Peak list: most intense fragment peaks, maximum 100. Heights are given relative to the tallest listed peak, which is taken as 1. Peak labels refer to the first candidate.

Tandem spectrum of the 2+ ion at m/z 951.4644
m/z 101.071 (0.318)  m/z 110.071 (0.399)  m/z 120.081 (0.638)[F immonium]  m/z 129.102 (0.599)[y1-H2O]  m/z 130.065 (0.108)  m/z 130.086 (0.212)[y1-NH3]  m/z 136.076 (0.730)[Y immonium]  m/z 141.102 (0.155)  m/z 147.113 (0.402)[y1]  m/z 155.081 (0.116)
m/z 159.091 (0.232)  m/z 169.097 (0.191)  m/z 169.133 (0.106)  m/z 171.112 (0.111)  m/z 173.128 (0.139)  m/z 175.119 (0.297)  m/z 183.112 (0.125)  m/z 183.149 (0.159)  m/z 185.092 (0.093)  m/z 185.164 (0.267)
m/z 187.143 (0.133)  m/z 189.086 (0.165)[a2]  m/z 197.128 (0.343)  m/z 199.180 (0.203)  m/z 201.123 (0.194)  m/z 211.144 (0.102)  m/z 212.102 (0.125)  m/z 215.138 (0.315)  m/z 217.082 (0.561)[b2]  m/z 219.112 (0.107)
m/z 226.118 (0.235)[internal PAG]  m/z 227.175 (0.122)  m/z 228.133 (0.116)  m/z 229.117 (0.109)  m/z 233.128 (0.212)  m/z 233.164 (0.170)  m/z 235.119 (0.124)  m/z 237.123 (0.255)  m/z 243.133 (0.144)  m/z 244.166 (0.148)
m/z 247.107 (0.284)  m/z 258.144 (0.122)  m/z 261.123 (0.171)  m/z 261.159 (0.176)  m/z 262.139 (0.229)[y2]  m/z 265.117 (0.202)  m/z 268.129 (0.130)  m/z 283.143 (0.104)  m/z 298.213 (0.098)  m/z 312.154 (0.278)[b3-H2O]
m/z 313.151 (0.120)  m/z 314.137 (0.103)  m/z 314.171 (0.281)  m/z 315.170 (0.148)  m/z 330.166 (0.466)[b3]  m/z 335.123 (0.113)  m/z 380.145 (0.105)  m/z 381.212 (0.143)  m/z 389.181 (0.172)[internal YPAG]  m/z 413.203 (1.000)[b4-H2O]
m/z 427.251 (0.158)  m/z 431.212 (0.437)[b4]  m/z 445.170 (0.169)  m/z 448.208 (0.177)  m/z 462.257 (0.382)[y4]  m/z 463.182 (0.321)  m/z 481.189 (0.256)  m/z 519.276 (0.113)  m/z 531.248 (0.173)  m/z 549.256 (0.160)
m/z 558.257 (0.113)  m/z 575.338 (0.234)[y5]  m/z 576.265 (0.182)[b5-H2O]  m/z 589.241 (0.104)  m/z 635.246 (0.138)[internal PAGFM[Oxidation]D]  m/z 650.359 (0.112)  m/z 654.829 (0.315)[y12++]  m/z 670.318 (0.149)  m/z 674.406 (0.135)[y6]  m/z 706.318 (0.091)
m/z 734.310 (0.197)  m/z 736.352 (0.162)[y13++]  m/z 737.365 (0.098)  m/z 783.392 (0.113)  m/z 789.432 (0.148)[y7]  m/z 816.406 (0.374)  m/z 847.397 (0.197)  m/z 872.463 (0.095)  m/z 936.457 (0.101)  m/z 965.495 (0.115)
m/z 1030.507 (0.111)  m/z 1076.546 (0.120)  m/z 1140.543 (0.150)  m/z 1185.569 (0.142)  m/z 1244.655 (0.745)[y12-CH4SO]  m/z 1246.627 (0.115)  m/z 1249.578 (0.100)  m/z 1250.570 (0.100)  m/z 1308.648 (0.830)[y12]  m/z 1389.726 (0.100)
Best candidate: TDITYPAGFM[Oxidation]DVISIDK
Probability correct: 99%
Also possible: nothing close
Modifications: oxidation on M10 | Molecular formula: C85H132N18O29S | Calculated monoisotopic mass: 1900.9128 Da | Precursor mass error: +0.7 ppm | Intensity explained: 43% | Organism: Homo sapiens

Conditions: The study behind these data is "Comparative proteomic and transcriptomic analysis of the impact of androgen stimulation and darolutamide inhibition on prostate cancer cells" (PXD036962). The sample was obtained from Homo sapiens. Sample conditions: strain: VCaP; material: prostate cancer cell line. Digestion of the proteins employed trypsin. Run on Q Exactive Plus, fragmented with HCD.